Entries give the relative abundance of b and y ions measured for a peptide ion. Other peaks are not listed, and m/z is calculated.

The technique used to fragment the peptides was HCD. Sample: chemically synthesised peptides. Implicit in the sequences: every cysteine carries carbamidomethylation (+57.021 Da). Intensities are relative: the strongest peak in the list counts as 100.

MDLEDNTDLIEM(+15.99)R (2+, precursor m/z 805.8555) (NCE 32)
175.119/32 [y1]
247.075/100 [b2]
322.154/23 [y2]
360.159/43 [b3]
451.197/40 [y3]
489.201/12 [b4]
564.281/25 [y4]
604.228/4 [b5]
677.365/28 [y5]
792.392/29 [y6]
893.440/20 [y7]
934.346/4 [b8]
1007.483/31 [y8]
1122.510/43 [y9]
1251.552/28 [y10]
1364.636/5 [y11]
1479.663/4 [y12]

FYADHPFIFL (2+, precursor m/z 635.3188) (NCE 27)
132.102/18 [y1]
279.170/59 [y2]
311.139/10 [b2]
382.176/2 [b3]
439.695/9 [b7^2]
496.237/6 [b8^2]
497.203/1 [b4]
569.771/1 [b9^2]
634.262/18 [b5]
636.376/7 [y5]
731.315/4 [b6]
773.434/2 [y6]
878.383/29 [b7]
888.461/3 [y7]
959.499/31 [y8]
991.467/100 [b8]
1122.562/8 [y9]
1138.536/28 [b9]

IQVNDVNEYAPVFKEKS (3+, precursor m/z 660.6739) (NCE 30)
234.145/9 [y2]
242.150/95 [b2]
341.218/13 [b3]
363.187/5 [y3]
417.740/52 [y7^2]
453.258/12 [y8^2]
455.261/5 [b4]
491.282/18 [y4]
570.288/15 [b5]
638.351/33 [y5]
656.333/14 [y11^2]
669.357/15 [b6]
705.867/6 [y12^2]
737.419/5 [y6]
763.380/8 [y13^2]
783.400/8 [b7]
820.402/22 [y14^2]
834.472/100 [y7]
869.936/45 [y15^2]
905.509/28 [y8]
912.442/26 [b8]
933.965/11 [y16^2]
1068.572/22 [y9]
1197.615/6 [y10]
1311.658/16 [y11]

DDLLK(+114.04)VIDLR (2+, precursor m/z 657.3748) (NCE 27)
175.119/12 [y1]
231.061/9 [b2]
288.203/85 [y2]
344.145/81 [b3]
403.230/46 [y3]
429.264/11 [y6^2]
457.229/25 [b4]
485.806/39 [y7^2]
516.314/46 [y4]
542.348/35 [y8^2]
570.319/6 [b9^2]
599.861/6 [y9^2]
615.382/98 [y5]
699.367/26 [b5]
798.436/16 [b6]
857.520/100 [y6]
911.520/13 [b7]
970.604/32 [y7]
1026.547/15 [b8]
1083.688/3 [y8]
1139.631/4 [b9]

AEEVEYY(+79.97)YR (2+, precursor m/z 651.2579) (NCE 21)
175.119/6 [y1]
201.087/77 [b2]
330.130/93 [b3]
338.182/15 [y2]
429.198/58 [b4]
437.163/8 [y5^2]
486.697/6 [y6^2]
551.218/45 [y7^2]
558.241/33 [b5]
581.212/46 [y3]
615.739/8 [y8^2]
721.304/12 [b6]
744.275/97 [y4]
873.318/100 [y5]
964.334/5 [b7]
972.386/72 [y6]
1101.429/44 [y7]
1127.397/1 [b8]